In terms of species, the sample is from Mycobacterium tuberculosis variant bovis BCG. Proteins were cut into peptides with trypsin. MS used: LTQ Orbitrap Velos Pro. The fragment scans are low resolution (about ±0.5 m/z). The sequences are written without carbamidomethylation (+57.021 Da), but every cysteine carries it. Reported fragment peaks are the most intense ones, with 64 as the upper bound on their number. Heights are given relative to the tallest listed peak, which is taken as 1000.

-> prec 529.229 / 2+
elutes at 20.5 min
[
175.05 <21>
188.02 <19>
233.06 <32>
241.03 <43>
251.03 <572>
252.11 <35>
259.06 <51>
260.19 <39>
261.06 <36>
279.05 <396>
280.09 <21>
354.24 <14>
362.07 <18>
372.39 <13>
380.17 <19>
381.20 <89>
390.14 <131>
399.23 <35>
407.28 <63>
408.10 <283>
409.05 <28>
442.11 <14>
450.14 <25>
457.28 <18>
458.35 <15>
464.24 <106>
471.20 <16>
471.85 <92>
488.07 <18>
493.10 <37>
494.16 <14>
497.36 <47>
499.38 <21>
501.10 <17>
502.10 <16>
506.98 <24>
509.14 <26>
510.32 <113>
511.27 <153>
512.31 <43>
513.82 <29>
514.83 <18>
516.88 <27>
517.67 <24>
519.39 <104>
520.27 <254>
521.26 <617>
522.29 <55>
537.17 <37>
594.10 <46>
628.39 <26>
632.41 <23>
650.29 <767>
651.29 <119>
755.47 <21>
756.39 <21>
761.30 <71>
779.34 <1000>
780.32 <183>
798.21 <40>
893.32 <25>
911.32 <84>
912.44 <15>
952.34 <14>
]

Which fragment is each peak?
779.34 y7; 650.29 y6; 521.26 y5; 251.03 a2; 279.05 b2; 408.10 b3; 520.27 prec-H2O++; 780.32 y7 isotope; 390.14 b3-H2O or y3-NH3; 464.24 y4; 471.85 y8++; 381.20 y7-H2O++; 911.32 b8; 761.30 y7-H2O; 407.28 y3; 522.29 y5 isotope; 594.10 b5; 798.21 b7; 260.19 y2; 537.17 b4; 409.05 b3 isotope; 509.14 a4; 893.32 b8-H2O; 380.17 a3; 912.44 b8 isotope

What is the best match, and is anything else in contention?
DYEEGGM[+15.9949]IK (very high)

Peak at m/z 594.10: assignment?
That peak, m/z 594.10, is b5: the first 5 residues (DYEEG), charge 1+.

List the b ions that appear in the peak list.
b2, b3, b4, b5, b7 and b8.